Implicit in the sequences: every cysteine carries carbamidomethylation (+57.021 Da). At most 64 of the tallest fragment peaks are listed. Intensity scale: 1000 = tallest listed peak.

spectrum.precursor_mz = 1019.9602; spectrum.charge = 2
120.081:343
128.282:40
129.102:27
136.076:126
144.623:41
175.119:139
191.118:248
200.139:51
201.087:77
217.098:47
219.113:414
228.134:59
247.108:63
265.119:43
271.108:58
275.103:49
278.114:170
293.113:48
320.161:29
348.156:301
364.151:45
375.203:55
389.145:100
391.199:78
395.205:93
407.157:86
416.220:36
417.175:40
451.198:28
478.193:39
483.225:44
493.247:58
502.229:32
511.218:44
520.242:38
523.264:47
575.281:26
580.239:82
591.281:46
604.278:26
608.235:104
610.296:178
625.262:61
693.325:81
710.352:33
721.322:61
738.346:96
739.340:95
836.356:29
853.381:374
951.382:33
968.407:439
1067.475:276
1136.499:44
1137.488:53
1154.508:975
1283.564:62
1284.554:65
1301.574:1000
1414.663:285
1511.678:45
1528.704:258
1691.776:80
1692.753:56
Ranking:
* FAEYNLFSVDNESQGYR, probability 0.99
Modified residues: none
Molecular formula: C91H127N23O31
Monoisotopic mass: 2037.9068 Da
Precursor mass error: -0.5 ppm
Explained intensity: 90%
Cleavages seen: 14 of 16
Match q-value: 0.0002
Protein: Fibrinogen C-terminal domain-containing protein (LOC112530086, A0A8V1AME9)
Species: Gallus gallus
Neutral mass: 2037.906 Da
Residues whose order the peaks leave open: F1-A2, G15-Y16
Fragment annotation: 1301.574 y11, 1154.508 y10, 968.407 y8, 219.113 b2, 853.381 y7, 120.081 imm(F), 348.156 b3, 1414.663 y12, 1067.475 y9, 1528.704 y13, 191.118 a2, 610.296 y5, 278.114 int YN, 175.119 y1, 136.076 imm(Y), 608.235 b5-NH3, 389.145 int EYN-H2O, 738.346 b6, 739.340 y6, 395.205 y3, 407.157 int EYN, 1691.776 y14, 391.199 int YNL, 201.087 int AE, 1284.554 y11-NH3, 1283.564 b11-NH3, 721.322 b6-NH3, 625.262 b5, 228.134 int NL, 375.203 int NLF, 1137.488 y10-NH3, 200.139 int NL-CO, 275.103 int EY-H2O, 293.113 int EY, 523.264 y4, 1511.678 y13-NH3, 364.151 int AEY, 1136.499 y10-H2O, 483.225 a4, 511.218 b4, 265.119 int EY-CO, 478.193 int AEYN, 520.242 int EYNL, 951.382 y8-NH3, 710.352 a6, 836.356 y7-NH3, 320.161 a3

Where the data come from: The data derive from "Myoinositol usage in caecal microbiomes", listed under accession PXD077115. Species of origin: Gallus gallus. Experimental condition: material: enrichment culture cell pellet from caecal digesta; treatment: 13C-labelled myo-inositol, 1 mM; dose: 1 mM; time: 8 hour incubation; medium: anaerobic minimal medium, 39 °C. Digest: trypsin. Instrument: Q Exactive HF, HCD.